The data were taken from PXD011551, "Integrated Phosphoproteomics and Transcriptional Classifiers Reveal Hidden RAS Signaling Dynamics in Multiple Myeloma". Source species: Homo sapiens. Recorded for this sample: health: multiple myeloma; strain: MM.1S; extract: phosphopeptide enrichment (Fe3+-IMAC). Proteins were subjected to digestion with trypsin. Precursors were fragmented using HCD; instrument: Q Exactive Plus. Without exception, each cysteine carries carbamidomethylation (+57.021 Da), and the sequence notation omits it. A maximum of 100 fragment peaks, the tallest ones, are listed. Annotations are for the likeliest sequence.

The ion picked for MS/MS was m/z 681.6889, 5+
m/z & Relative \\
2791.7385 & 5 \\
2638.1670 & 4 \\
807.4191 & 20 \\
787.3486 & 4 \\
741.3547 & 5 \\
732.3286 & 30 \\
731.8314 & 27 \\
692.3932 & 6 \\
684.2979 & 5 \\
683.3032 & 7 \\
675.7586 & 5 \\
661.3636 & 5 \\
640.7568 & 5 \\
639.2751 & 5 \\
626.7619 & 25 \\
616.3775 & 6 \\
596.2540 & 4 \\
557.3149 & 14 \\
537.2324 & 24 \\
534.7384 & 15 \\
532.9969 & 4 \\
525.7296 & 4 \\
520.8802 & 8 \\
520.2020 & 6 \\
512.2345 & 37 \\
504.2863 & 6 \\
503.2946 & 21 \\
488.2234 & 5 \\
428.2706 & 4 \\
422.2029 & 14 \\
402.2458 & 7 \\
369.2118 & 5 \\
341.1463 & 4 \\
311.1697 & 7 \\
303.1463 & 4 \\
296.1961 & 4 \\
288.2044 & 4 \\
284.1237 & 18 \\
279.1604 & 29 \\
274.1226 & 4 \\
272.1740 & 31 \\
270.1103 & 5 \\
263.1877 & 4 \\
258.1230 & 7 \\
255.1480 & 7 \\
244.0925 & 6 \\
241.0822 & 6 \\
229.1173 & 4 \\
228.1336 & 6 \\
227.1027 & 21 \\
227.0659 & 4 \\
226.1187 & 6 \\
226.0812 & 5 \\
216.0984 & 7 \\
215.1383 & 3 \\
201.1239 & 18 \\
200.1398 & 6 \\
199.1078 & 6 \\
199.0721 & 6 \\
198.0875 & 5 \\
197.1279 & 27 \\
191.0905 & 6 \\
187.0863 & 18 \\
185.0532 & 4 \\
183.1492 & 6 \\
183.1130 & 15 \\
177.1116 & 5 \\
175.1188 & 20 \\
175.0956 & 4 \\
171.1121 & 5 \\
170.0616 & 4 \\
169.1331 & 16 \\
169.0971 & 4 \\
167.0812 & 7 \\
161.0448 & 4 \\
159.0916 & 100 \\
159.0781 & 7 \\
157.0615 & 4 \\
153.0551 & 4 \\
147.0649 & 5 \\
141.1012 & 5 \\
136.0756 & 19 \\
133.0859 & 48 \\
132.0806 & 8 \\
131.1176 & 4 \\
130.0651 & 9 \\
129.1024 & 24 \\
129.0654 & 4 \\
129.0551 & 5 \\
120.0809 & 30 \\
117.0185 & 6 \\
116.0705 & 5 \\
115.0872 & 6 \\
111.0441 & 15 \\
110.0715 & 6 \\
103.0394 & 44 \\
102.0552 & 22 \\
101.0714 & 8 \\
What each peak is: y1 = 175.1188 | y2 = 272.1740 | y3 = 428.2706 | y4 = 557.3149 | y4++ = 279.1604 | b2 = 197.1279 | b3 = 296.1961 | b7 = 692.3932 | b8 = 807.4191 | y2-NH3 = 255.1480 | b5-H2O = 504.2863 | a2 = 169.1331 | internal PEG = 284.1237 | internal NEP = 341.1463 | internal PEGLD = 512.2345 | immonium E = 102.0552 | immonium W = 159.0916
Interpretation: VPVPEGLDLDAWINEPLS[+79.9663]DS[+79.9663]ES[+79.9663]EDERPR
Est. probability: 0.55